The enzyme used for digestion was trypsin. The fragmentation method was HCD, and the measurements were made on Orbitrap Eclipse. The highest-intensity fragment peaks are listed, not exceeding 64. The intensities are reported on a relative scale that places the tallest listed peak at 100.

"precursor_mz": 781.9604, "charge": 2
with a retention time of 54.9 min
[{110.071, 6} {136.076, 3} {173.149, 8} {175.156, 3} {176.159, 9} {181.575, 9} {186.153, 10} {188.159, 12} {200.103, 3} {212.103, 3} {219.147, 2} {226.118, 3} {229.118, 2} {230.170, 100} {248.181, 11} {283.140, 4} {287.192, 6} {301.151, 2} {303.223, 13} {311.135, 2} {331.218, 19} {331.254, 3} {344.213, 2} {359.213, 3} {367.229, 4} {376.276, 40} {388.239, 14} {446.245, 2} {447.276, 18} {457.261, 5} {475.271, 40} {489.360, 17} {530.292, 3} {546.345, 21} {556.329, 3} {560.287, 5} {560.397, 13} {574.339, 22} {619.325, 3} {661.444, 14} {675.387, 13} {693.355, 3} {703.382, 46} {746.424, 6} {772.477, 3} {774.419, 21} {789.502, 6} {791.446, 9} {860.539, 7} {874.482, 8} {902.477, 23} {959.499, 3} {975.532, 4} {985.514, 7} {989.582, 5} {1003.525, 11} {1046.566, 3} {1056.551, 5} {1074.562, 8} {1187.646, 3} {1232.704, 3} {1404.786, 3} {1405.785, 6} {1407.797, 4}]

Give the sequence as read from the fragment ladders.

Converting the precursor at m/z 781.9604 (2+) to neutral mass gives 1561.906 Da.

From a start of water plus a proton (19.018), the y ions read from the C-terminal end:
y1 376.276: +357.258 = K(+229.16)
y2 489.360: +113.084 = L/I
y3 560.397: +71.037 = A
y4 661.444: +101.047 = T
y5 789.502: +128.058 = Q
y6 860.539: +71.037 = A
y7 989.582: +129.043 = E
y ion 1232.704: +243.122 = a gap consistent with R + S
Spacing between the final y ion and MH+: 330.21 = T with the terminal +229.16

The b ladder begins at 1.007 (a proton) and is read from the N-terminus:
b1 331.218: +330.211 = T with the terminal +229.16
b2 388.239: +57.021 = G
b3 475.271: +87.032 = S
b4 574.339: +99.068 = V
b5 703.382: +129.043 = E
b6 774.419: +71.037 = A
b7 902.477: +128.058 = Q
b8 1003.525: +101.048 = T
b9 1074.562: +71.037 = A
b10 1187.646: +113.084 = L/I
Difference between MH+ less water and the last b ion: 357.26 = K(+229.16)

The sequence assigned to this spectrum is [TMT6plex]-TGSVEAQTALK[TMT6plex], and its computed mass is 1561.908 Da. These steps cannot tell L from I.

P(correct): 0.99
Peaks accounted for: 200.103 internal AQ, 229.118 internal VE, 230.170 intact tag, 283.140 internal AQT-H2O, 301.151 internal AQT, 303.223 a1, 331.218 b1, 376.276 y1, 388.239 b2, 447.276 a3, 457.261 b3-H2O, 475.271 b3, 489.360 y2, 546.345 a4, 556.329 b4-H2O, 560.397 y3, 574.339 b4, 661.444 y4, 675.387 a5, 703.382 b5, 746.424 a6, 772.477 y5-NH3, 774.419 b6, 789.502 y5, 860.539 y6, 874.482 a7, 902.477 b7, 975.532 a8, 985.514 b8-H2O, 989.582 y7, 1003.525 b8, 1046.566 a9, 1056.551 b9-H2O, 1074.562 b9, 1187.646 b10, 1232.704 y10